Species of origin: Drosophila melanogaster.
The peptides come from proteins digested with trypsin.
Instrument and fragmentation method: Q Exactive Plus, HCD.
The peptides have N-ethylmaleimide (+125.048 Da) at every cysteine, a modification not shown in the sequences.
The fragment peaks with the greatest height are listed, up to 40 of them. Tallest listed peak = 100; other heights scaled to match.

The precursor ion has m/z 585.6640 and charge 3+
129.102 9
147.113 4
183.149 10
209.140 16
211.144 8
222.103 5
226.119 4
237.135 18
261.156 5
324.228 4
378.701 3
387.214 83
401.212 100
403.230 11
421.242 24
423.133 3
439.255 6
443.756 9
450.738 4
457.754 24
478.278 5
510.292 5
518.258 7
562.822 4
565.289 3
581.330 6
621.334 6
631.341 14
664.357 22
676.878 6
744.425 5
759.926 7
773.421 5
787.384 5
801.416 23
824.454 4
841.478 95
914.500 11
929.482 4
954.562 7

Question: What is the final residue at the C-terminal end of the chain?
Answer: Lysine, written K.

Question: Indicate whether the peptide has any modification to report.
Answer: The answer is no.

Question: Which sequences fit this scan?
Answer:
1) HVLQWHIPIIDAANK, 99%

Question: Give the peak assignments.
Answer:
147.11 → y1 +K
261.16 → y2 +N
403.23 → y4 +AA
518.26 → y5 +D
631.34 → y6 +I
744.43 → y7 +I
841.48 → y8 +P
421.24 → y8²⁺
954.56 → y9 +I
759.93 → y13²⁺
237.14 → b2 +HV
478.28 → b4 +LQ
664.36 → b5 +W
801.42 → b6 +H
401.21 → b6²⁺
914.50 → b7 +I
457.75 → b7²⁺
562.82 → b9²⁺ +PI
676.88 → b11²⁺ +ID
129.10 → y1-H2O
824.45 → y8-NH3
209.14 → a2
773.42 → a6
183.15 → int(IP-CO)
211.14 → int(IP)
324.23 → int(IPI)
439.26 → int(PIID)
510.29 → int(PIIDA)
565.29 → int(LQWH)
581.33 → int(PIIDAA)

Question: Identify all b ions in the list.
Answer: b2, b4, b5, b6, b7, b9 and b11.

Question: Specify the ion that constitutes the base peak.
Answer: Assignment for m/z 401.212: b6²⁺, i.e. the first 6 residues (HVLQWH), charge 2+.

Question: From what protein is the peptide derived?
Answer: Coatomer subunit delta (deltaCOP, Q9W555), residues 456 to 470; the same sequence is also encoded elsewhere (other genes: 1).